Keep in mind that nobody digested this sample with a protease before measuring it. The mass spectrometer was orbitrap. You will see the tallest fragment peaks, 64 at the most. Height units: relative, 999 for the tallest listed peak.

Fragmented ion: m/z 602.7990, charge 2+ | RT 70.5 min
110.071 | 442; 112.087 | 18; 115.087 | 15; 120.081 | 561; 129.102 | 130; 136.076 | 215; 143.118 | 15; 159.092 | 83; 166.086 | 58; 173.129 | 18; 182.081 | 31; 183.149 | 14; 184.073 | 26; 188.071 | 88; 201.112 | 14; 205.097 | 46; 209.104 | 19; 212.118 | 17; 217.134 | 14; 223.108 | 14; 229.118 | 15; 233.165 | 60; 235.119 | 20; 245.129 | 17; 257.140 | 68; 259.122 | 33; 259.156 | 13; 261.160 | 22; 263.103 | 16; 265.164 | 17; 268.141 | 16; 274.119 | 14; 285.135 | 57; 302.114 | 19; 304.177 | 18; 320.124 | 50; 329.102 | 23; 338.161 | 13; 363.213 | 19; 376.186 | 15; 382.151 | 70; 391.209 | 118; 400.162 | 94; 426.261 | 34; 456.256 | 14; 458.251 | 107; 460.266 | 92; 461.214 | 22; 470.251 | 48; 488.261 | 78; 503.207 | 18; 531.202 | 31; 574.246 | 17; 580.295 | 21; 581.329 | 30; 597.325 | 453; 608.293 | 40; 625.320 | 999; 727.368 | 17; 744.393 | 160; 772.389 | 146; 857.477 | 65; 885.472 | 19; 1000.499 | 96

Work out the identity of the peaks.
immonium H = 110.071 | immonium R-NH3 = 112.087 | immonium F = 120.081 | immonium W = 159.092 | y1 = 205.097 | LD internal = 229.118 | FL-CO internal = 233.165 | PH internal = 235.119 | HF-CO internal = 257.140 | FL internal = 261.160 | HF internal = 285.135 | y2-H2O = 302.114 | b2 = 304.177 | y2 = 320.124 | a3 = 363.213 | FLD internal = 376.186 | b3 = 391.209 | a4 = 460.266 | b4-H2O = 470.251 | b4 = 488.261 | a5 = 597.325 | b5-NH3 = 608.293 | b5 = 625.320 | a6 = 744.393 | b6 = 772.389 | a7 = 857.477 | b7 = 885.472 | b8 = 1000.499

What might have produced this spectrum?
RFSPHFLDW (confidence 0.99)